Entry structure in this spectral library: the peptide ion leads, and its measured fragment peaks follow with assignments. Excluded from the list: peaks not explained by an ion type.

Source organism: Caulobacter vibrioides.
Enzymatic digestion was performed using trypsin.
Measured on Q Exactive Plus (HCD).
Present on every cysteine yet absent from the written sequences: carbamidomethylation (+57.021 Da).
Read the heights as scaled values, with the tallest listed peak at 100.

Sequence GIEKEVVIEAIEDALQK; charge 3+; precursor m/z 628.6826
143.118	18	a2
157.133	15	internal-AI-28
171.113	15	b2
185.129	14	internal-AI
243.134	45	internal-IE
257.162	12	y2-18
258.145	45	y2-17
275.172	20	y2
388.252	11	y3
429.198	11	internal-AIED
459.294	19	y4
557.297	18	b5
574.320	38	y5
656.358	41	b6
703.359	95	y6
704.372	14	b13-18^2
755.430	100	b7
816.450	38	y7
868.510	37	b8
887.478	57	y8
997.561	13	b9
1068.601	12	b10
Certainty: 99%

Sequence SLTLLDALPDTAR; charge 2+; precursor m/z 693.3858
173.128	47	a2
175.119	20	y1
187.144	28	internal-LT-28
197.128	10	internal-LT-18
201.123	45	b2
215.139	33	internal-LT
284.160	75	b3-18
300.155	7	internal-LDA
302.174	50	b3
347.204	40	y3
397.244	39	b4-18
415.253	12	b4
486.257	8	y9^2
542.254	11	y5-17
559.283	79	y5
672.368	32	y6
743.404	62	y7
858.430	100	y8
971.515	70	y9
1084.598	17	y10
1185.648	13	y11
Certainty: 99%

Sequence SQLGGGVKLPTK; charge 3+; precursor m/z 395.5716
84.045	6	imm Q-17
84.081	38	imm K-17
86.097	100	imm L/I
129.102	60	y1-18
130.087	21	y1-17
143.118	6	internal-LG-28
147.113	35	y1
171.113	6	internal-LG
198.089	4	b2-18
199.071	7	b2-17
216.098	43	b2
248.161	15	y2
345.213	41	y3
400.253	7	y8^2
428.766	43	y9^2
458.298	8	y4
485.309	15	y10^2
540.828	13	y11-17^2
586.392	7	y5
856.522	14	y9
Certainty: 99%

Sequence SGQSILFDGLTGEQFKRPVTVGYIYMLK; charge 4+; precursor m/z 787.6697
227.175	11	internal-IL
233.165	55	internal-LF-28
245.123	9	a3
255.108	18	b3-18
256.092	6	b3-17
260.197	31	y2
261.159	20	internal-LF
263.103	11	internal-FD
273.119	55	b3
286.139	11	internal-DGL
314.209	22	internal-SIL
320.124	28	internal-FDG
342.141	57	b4-18
360.152	33	b4
376.186	11	internal-LFD
391.237	12	y3
433.208	12	internal-LFDG
445.240	10	a5
455.225	34	b5-18
473.236	20	b5
554.299	12	y4
710.719	19	y18^3
720.410	25	y12^2
767.421	9	y20^3
805.758	20	y21^3
854.784	39	y22^3
887.458	8	y7
892.478	45	y23^3
922.022	11	y15^2
986.546	11	y8
1015.056	37	y17^2
1015.550	53	y17^2 13C
1065.577	100	y18^2
1122.110	11	y19^2
1150.630	39	y20^2
1199.642	9	y21-17^2
1208.135	75	y21^2
1281.689	53	y22^2
1283.708	8	y11
1338.218	10	y23^2
Certainty: 99%

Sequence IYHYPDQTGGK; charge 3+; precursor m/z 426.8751
101.072	21	imm Q
110.072	100	imm H
129.103	85	y1-18
130.086	39	y1-17
136.076	55	imm Y
147.113	21	y1
204.135	12	y2
261.155	19	y3
273.134	19	internal-YH-28
301.130	93	internal-YH
351.675	13	y7^2
362.202	19	y4
414.214	44	b3
473.238	20	y5-17
702.341	20	y7
Certainty: 99%